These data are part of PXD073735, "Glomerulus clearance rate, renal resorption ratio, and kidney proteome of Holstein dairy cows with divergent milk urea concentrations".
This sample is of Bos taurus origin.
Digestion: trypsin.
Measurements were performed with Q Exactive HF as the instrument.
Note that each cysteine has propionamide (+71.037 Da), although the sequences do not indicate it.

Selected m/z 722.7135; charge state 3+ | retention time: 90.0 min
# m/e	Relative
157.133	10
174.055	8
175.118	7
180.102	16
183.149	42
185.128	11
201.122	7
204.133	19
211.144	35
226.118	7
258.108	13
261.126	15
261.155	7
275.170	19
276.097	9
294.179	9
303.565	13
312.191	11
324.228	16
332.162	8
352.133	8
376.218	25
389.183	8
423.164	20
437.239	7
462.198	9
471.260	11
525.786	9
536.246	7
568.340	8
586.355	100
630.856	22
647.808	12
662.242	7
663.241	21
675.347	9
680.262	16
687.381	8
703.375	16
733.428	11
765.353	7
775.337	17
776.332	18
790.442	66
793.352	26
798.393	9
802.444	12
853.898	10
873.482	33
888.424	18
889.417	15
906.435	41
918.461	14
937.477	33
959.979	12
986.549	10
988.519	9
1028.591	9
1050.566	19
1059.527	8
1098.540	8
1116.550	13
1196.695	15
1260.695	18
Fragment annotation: 204.133 [y2]; 275.170 [y3]; 376.218 [y4]; 586.355 [y6]; 733.428 [y7]; 790.442 [y8]; 937.477 [y9]; 1050.566 [y10]; 525.786 [y10++]; 1260.695 [y12]; 630.856 [y12++]; 258.108 [b2]; 462.198 [b4]; 680.262 [b5]; 793.352 [b6]; 906.435 [b7]; 180.102 [y4-NH3++]; 568.340 [y6-H2O]; 873.482 [y9-CH4SO]; 1196.695 [y12-CH4SO]; 663.241 [b5-NH3]; 775.337 [b6-H2O]; 776.332 [b6-NH3]; 888.424 [b7-H2O]; 889.417 [b7-NH3]; 765.353 [a6]; 183.149 [internal-LP-CO]; 211.144 [internal-LP]; 261.126 [internal-LM[+15.9949]]; 276.097 [internal-GW[+31.9898]]; 294.179 [internal-PLT-H2O]; 312.191 [internal-PLT]; 324.228 [internal-ILP]; 332.162 [internal-W[+31.9898]I]; 352.133 [internal-M[+15.9949]GF]; 389.183 [internal-GW[+31.9898]I]; 423.164 [internal-FGW[+31.9898]]; 471.260 [internal-PLLM[+15.9949]]; 536.246 [internal-FGW[+31.9898]I]; 675.347 [internal-PLLM[+15.9949]GF]
Putative IDs:
  QEFGW[+31.9898]ILPLLM[+15.9949]GFPLTAGK (0.90)
Formula: C103H156N22O27S; Precursor mass error: -2.0 ppm; Matched intensity: 78%; From protein: Carboxylic ester hydrolase (BREH1, Q5MYB8); Species: Bos taurus; Residues the ladder does not order: Q1-E2, F3-G4, P8-L9, P14-L15, G18-K19